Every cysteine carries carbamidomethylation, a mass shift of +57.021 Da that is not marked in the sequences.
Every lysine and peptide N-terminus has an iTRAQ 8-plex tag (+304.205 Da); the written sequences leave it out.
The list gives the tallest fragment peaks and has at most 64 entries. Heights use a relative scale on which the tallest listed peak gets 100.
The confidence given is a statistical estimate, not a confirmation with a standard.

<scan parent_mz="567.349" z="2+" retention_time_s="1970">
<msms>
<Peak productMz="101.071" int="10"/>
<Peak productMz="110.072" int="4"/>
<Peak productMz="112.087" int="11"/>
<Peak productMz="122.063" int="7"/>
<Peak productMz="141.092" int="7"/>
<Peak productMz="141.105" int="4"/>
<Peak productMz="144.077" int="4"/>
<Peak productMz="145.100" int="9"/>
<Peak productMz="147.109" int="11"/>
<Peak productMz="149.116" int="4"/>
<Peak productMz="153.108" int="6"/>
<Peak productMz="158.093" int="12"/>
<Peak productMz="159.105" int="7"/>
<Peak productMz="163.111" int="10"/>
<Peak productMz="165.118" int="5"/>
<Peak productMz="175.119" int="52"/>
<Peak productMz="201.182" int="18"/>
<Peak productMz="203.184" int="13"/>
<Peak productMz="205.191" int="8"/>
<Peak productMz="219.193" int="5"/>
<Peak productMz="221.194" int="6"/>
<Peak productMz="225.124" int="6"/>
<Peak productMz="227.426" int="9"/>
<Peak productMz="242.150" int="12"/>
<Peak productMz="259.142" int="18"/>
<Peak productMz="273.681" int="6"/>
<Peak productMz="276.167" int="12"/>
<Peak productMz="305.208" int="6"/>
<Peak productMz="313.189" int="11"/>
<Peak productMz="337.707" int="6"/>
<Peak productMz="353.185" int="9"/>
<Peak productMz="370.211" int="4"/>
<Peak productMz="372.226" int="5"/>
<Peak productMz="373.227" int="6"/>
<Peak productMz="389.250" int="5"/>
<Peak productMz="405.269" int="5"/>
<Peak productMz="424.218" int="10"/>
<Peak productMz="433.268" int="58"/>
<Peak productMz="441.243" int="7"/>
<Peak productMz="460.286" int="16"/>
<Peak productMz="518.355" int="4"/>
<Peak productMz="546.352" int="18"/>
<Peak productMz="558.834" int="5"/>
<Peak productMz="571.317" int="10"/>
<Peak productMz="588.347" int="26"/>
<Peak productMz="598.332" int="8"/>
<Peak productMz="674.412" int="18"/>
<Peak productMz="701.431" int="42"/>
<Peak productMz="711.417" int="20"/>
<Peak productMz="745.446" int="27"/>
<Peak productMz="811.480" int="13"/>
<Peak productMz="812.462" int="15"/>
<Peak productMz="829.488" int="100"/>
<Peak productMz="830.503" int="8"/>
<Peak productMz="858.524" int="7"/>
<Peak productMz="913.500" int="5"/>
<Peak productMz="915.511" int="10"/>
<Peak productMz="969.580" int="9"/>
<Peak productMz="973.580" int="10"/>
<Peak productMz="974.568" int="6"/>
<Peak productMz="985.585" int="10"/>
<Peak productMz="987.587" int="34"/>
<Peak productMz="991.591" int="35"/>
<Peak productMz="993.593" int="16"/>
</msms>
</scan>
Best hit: QLQALTR
Confidence in the match: very strong, 99%
Runners-up: none
Monoisotopic mass: 1132.6871 Da
Share of listed intensity explained: 42%
Backbone bonds with an ion: 6 of 6
Precursor neutral mass: 1132.683 Da
Residues the ladder does not order: none
Interpreted peaks:
mz,ion
101.071,Q immonium
112.087,R-NH3 immonium
158.093,y1-NH3
175.119,y1
259.142,y2-NH3
276.167,y2
313.189,int LQA
372.226,y3-NH3
389.250,y3
405.269,a1
433.268,b1
460.286,y4
518.355,a2
546.352,b2
558.834,precursor-NH3^2
571.317,y5-NH3
588.347,y5
674.412,b3
701.431,y6
745.446,b4
858.524,b5

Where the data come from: Taxon: Capra hircus. The sample was digested using trypsin. These spectra were measured on Q Exactive HF.